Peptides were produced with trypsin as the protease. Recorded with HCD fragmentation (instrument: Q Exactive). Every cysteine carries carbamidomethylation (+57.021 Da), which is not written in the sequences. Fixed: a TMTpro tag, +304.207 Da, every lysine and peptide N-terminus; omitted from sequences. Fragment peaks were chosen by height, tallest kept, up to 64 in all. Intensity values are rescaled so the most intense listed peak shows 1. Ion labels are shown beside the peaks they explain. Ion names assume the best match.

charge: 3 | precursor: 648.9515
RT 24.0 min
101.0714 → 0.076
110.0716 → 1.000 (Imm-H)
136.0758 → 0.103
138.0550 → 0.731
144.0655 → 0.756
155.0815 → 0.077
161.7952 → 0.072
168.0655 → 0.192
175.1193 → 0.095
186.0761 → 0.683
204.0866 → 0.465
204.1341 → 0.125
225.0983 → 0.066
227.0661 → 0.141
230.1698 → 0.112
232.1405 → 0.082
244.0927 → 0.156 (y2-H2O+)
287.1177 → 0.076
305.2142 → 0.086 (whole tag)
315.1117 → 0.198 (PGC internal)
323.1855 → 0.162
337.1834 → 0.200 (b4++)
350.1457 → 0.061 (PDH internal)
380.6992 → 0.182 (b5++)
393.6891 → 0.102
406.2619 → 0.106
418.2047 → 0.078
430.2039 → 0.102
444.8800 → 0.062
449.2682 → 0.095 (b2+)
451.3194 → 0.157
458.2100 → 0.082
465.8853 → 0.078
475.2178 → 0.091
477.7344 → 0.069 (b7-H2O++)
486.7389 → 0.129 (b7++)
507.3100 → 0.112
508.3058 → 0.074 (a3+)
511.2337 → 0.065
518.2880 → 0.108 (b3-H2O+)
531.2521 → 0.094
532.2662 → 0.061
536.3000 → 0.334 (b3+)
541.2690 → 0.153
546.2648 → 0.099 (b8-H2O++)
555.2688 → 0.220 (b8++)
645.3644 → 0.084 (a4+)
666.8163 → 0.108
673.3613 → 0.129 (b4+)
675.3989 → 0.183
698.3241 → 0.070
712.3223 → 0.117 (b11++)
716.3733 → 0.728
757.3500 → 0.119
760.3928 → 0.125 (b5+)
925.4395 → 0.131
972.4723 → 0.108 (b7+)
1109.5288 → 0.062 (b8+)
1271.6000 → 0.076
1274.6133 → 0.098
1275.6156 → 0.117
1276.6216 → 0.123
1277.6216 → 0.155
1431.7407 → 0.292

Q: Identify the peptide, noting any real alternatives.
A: GSSHSPDHPGCLM[Oxidation]EN
Conf.: 90%

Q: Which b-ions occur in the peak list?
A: b2, b3, b4, b5, b7, b8 and b11.

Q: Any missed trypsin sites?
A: No site was missed.

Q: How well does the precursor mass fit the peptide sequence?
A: m/z (calc) = 648.9548; error = -5.1 ppm.